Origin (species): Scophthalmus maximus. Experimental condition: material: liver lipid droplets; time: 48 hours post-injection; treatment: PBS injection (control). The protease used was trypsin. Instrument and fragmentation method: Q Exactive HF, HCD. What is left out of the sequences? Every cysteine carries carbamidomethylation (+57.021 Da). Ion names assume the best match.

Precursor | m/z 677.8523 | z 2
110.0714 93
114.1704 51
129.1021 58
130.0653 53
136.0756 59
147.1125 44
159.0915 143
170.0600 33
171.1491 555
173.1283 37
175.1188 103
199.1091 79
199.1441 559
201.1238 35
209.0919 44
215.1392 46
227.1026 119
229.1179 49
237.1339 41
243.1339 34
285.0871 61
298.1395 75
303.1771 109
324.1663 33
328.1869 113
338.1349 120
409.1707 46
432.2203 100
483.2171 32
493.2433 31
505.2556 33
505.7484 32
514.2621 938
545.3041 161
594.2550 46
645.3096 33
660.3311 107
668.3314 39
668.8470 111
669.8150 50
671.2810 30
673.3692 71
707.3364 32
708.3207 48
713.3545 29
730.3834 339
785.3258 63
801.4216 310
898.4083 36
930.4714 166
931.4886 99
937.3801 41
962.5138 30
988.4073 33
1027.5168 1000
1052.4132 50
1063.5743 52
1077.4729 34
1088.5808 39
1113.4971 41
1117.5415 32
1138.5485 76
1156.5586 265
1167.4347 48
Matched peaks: a2 171.15, y1 175.12, internal EP-28 199.11, b2 199.14, internal VE-28 201.12, internal EP-18 209.09, internal EP 227.10, internal VE 229.12, internal PEA 298.14, y2 303.18, b3 328.19, y3 432.22, internal PEAGQ 483.22, y9-18^2 505.26, y9-17^2 505.75, y9^2 514.26, y4 545.30, precursor-18^2 668.85, y5 673.37, y6-17 713.35, y6 730.38, y7 801.42, y8 930.47, y9 1027.52, y10-18 1138.55, y10 1156.56
Assignment: VVEPEAGQLEQR [99%]
Modifications: none; Chemical formula: C57H95N17O21; Matched intensity: 74%; Cleavages seen: 10 of 11; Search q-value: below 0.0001; Measured neutral mass: 1353.690 Da
Probably co-isolated: LENTLNYGM[Oxidation]ER [z=2] - b2 243.13, y5 671.28, y6 785.33, y7 898.41, y9 1113.50